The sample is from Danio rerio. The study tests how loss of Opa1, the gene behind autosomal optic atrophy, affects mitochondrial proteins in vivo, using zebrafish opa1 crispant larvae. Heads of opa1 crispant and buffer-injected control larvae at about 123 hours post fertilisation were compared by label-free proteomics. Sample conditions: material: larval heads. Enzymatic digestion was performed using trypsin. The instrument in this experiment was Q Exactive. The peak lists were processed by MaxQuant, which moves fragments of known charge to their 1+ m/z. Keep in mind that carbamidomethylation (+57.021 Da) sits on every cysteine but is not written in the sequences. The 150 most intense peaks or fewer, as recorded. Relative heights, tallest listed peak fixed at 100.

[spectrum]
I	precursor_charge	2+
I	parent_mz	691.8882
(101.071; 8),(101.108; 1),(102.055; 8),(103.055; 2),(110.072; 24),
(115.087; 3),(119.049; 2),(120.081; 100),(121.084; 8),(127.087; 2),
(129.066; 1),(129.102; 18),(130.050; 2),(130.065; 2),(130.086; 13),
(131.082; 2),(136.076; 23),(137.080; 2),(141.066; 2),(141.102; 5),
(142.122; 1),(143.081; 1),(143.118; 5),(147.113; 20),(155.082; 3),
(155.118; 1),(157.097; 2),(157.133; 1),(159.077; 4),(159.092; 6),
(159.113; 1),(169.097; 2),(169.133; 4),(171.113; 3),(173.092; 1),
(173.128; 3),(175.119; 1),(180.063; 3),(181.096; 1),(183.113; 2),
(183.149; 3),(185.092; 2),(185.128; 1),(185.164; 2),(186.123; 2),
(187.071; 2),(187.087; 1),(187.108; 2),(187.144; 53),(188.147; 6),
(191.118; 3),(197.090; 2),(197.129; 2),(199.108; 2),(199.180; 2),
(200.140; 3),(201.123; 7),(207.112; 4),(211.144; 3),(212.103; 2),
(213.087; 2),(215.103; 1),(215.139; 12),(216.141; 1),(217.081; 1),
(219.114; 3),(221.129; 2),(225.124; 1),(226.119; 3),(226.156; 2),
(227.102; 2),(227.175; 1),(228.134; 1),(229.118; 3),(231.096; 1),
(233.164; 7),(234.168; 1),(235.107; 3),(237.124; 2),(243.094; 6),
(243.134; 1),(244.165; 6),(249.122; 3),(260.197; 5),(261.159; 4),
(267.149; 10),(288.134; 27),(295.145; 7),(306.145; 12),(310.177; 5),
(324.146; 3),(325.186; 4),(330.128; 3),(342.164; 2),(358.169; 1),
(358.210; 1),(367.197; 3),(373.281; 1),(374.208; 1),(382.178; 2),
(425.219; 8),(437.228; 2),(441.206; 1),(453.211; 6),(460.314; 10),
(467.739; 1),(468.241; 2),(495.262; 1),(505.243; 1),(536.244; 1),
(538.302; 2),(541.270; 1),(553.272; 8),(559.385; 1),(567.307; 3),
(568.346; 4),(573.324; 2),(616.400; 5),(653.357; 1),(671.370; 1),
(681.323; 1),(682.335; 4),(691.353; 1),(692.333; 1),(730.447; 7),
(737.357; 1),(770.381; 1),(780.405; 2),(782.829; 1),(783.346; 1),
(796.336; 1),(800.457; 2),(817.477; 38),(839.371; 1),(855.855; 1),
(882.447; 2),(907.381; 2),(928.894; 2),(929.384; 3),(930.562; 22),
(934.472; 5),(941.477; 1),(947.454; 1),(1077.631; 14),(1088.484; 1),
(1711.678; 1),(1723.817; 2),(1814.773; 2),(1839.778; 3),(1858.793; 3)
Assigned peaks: y1 147.113, y2 260.197, y3 373.281, y4 460.314, y5 559.385, y6 616.400, y7 730.447, y8 817.477, y9 930.562, y10 1077.631, b2 159.077, b3 306.145, b4 453.211, y1-H2O 129.102, y1-NH3 130.086, y8-NH3 800.457, b2-H2O 141.066, b3-H2O 288.134, a2 131.082, a4 425.219, internal GV 157.097, internal VS-CO 159.113, internal VS-H2O 169.097, internal IS-CO 173.128, internal IS-H2O 183.113, internal VS 187.108, internal LL-CO 199.180, internal IS 201.123, internal SF-CO 207.112, internal LL 227.175, internal FI-CO 233.164, internal SF 235.107, internal FI 261.159, internal FF-CO 267.149, internal FF 295.145, internal SFF 382.178, internal SFFI 495.262, immonium K 101.108, immonium F 120.081, immonium F M+1 121.084, internal FI-CO M+1 234.168
Match: ASFFISNGVSLLK (very high, 99%)
Molecular formula: C65H103N15O18
Mass error: +0.9 ppm
Bonds covered: 11 of 12
From protein: Protein unc-45 homolog B (unc45b, Q6DGE9)
Residues: 459-471
Measured neutral mass: 1381.762 Da
Residues the ladder does not order: A1-S2